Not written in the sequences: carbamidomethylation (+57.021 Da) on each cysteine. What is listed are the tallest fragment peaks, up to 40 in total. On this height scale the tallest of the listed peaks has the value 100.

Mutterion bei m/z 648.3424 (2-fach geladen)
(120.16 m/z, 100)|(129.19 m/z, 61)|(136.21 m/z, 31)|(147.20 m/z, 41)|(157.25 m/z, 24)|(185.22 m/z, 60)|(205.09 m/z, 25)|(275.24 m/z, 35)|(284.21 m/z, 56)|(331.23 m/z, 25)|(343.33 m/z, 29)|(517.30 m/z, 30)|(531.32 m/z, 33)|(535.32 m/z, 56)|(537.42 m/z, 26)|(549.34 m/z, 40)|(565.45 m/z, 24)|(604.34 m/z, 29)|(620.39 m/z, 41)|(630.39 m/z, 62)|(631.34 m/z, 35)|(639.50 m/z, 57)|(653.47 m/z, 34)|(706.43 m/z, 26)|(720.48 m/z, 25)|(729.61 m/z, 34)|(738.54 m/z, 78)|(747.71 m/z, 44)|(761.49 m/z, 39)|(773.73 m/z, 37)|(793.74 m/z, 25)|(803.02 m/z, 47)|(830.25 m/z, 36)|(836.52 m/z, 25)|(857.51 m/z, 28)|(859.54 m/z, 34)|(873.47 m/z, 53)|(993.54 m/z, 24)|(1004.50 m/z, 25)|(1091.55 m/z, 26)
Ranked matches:
#1 FGSGWAW(+31.99)LVLK (30%)
#2 FGSGW(+31.99)AWLVLK (5%)
#3 something else (65%)
Measured neutral mass: 1294.670 Da
Matched peaks (first sequence): 129.19 y1-H2O, 147.20 y1, 205.09 b2, 331.23 b4-H2O, 517.30 b5-H2O, 535.32 b5, 537.42 y9-H2O++, 639.50 p-H2O++, 761.49 y6, 1004.50 y8, 1091.55 y9

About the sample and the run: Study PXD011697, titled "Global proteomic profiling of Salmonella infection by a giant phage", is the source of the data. The sample: organism: Salmonella enterica serovar Typhimurium; material: cells; medium: M9CA medium with glucose. The proteins were cleaved with trypsin. What were the spectra measured on? Orbitrap Fusion Lumos. Low-resolution MS/MS; allow 0.5 m/z on fragment masses.